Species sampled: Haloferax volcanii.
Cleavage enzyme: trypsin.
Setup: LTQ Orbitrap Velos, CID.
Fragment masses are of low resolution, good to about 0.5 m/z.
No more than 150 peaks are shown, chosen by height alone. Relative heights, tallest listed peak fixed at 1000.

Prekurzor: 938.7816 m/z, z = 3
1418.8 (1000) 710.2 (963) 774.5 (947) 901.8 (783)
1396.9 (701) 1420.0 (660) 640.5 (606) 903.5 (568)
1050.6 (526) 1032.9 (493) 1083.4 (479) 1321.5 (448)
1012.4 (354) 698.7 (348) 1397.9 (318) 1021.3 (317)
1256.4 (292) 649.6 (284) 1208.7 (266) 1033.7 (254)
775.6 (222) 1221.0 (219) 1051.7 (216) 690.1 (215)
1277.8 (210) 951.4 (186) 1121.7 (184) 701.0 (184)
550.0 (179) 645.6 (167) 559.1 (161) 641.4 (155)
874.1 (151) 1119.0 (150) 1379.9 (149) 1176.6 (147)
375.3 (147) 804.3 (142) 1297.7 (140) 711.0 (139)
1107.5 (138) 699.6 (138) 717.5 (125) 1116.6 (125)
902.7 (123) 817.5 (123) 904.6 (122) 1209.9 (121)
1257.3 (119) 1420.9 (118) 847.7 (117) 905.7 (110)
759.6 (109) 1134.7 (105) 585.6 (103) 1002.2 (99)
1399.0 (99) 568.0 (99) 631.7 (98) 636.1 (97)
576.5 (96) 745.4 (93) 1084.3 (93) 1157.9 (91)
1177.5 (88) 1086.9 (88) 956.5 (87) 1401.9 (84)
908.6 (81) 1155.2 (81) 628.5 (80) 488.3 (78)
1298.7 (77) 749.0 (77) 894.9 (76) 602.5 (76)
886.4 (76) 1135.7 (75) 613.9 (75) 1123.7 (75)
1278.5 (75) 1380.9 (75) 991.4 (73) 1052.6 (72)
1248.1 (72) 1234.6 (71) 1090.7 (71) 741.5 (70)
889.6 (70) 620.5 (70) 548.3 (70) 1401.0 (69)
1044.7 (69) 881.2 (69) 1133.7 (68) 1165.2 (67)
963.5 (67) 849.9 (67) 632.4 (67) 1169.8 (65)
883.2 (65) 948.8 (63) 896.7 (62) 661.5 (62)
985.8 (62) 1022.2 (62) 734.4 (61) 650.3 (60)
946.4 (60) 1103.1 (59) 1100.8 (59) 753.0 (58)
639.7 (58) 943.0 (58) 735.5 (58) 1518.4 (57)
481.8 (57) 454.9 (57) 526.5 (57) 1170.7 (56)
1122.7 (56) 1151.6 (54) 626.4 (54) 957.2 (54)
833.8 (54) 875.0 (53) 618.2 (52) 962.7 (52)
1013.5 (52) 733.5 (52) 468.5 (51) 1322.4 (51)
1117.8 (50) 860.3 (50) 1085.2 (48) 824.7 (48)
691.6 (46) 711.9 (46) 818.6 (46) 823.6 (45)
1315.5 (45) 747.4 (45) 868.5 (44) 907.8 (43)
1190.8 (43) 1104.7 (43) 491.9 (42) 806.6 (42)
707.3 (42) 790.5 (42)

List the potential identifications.
QVRFNSDDATYVPISAFEGDNIAER
Confidence in the match: confident

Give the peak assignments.
375.3 y3 | 488.3 y4 | 602.5 y5 | 717.5 y6 | 774.5 y7 | 903.5 y8 | 1050.6 y9 | 1121.7 y10 | 1208.7 y11 | 661.5 y12 2+ | 1418.8 y13 | 710.2 y13 2+ | 759.6 y14 2+ | 645.6 b5 | 1134.7 b10 | 568.0 b10 2+ | 1297.7 b11 | 649.6 b11 2+ | 698.7 b12 2+ | 804.3 b14 2+ | 956.5 b17 2+ | 1021.3 b18 2+ | 1221.0 b22 2+ | 1256.4 b23 2+ | 701.0 y13-H2O 2+ | 628.5 b5-NH3 | 1116.6 b10-H2O | 690.1 b12-H2O 2+ | 874.1 b16-H2O 2+ | 1155.2 b21-H2O 2+ | 847.7 b15 2+ or b7 | 775.6 y7 13C | 904.6 y8 13C | 1051.7 y9 13C | 1117.8 b10-H2O 13C | 1122.7 y10 13C | 1135.7 b10 13C | 1209.9 y11 13C | 1298.7 b11 13C | 1420.0 y13 13C